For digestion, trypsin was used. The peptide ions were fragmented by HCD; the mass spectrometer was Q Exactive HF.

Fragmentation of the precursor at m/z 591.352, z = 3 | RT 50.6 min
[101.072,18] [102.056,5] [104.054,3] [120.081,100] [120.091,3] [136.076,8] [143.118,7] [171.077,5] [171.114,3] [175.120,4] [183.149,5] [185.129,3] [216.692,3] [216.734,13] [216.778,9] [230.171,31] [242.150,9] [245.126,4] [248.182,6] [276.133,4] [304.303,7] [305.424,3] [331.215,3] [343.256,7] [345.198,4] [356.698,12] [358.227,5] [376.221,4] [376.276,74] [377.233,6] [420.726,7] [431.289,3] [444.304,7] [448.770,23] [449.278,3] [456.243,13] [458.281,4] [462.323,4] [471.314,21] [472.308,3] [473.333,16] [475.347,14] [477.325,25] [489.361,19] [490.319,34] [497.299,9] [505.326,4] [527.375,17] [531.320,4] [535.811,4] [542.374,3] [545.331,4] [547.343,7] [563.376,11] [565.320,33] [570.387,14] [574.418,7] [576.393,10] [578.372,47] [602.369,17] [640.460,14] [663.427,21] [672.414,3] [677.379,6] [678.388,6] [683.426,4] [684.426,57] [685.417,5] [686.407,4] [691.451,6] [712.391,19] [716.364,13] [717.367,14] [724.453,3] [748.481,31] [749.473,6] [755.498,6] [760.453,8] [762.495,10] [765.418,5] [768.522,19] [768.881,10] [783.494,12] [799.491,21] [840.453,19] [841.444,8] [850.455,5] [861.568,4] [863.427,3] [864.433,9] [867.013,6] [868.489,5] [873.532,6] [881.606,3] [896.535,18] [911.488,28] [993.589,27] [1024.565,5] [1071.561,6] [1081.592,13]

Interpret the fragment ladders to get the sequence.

With m/z 591.352 and charge 3+, the precursor has a neutral mass of 1771.034 Da.

For the y series, read from the C-terminus and start from water plus a proton (19.018):
y1 376.276: +357.258 = K(+229.16)
y2 477.325: +101.049 = T
y3 578.372: +101.047 = T
y4 691.451: +113.079 = L/I
y5 748.481: +57.030 = G
y6 861.568: +113.087 = L/I
Step from the final y ion to the whole peptide (MH+): 910.47 = residues left unassigned

Stepping through the b ions from the N-terminus, beginning from a proton (1.007):
b1 331.215: +330.208 = T with the terminal +229.16
b3 565.320: +234.105 = a gap (could be A + Y, or F + S, or H + P, in either order)
b4 712.391: +147.071 = F
b5 840.453: +128.062 = Q
b6 911.488: +71.035 = A
b7 1024.565: +113.077 = L/I
b8 1081.592: +57.027 = G

These steps get as far as (+229.16)-T<234.105>FQALGLTTK(+229.16), leaving the gaps open. I and L are not distinguished.

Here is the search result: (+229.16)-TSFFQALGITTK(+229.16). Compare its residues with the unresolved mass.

SF accounts for the 234.105 gap (calc. 234.100).
Total: 1771.029 Da calculated, 1771.034 Da from the precursor.

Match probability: 99%
Explained peaks: 120.08: immonium F | 376.28: y1 | 578.37: y3 | 565.32: b3 | 230.17: cleaved tag | 748.48: y5 | 911.49: b6 | 477.33: y2 | 840.45: b5 | 712.39: b4 | 101.07: immonium Q | 1081.59: b8 | 242.15: ALG internal | 691.45: y4 | 1024.57: b7 | 861.57: y6 | 431.29: y6(2+) | 331.22: b1